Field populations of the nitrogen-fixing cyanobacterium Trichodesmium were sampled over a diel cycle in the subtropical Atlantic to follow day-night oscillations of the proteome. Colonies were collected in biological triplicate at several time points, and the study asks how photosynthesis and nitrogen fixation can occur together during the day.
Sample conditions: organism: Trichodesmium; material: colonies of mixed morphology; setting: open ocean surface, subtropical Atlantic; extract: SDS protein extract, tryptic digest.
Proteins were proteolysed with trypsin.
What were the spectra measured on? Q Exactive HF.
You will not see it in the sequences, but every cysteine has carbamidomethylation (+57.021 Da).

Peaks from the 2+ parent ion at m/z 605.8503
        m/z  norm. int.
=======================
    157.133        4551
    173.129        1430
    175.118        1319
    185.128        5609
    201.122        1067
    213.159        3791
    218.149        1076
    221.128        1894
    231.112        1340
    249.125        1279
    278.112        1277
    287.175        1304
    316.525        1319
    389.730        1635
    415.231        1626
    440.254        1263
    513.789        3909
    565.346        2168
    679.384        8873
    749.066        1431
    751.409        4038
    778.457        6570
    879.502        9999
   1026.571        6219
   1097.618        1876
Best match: LAFTVNYVRK
Reliability: 99%
Formula: C57H91N15O14; Error: -0.8 ppm; Bonds covered: 6 of 9; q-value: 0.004; Observed mass: 1209.686 Da; Stretches of unproven order: Y7-K10
Annotation:
- a2, 157.133
- TV-CO internal, 173.129
- b2, 185.128
- TV internal, 201.122
- FT-CO internal, 221.128
- FT-H2O internal, 231.112
- FT internal, 249.125
- NY internal, 278.112
- y6++, 389.730
- b4-H2O, 415.231
- y7++, 440.254
- y8++, 513.789
- y4, 565.346
- y5, 679.384
- y6, 778.457
- y7, 879.502
- y8, 1026.571
- y9, 1097.618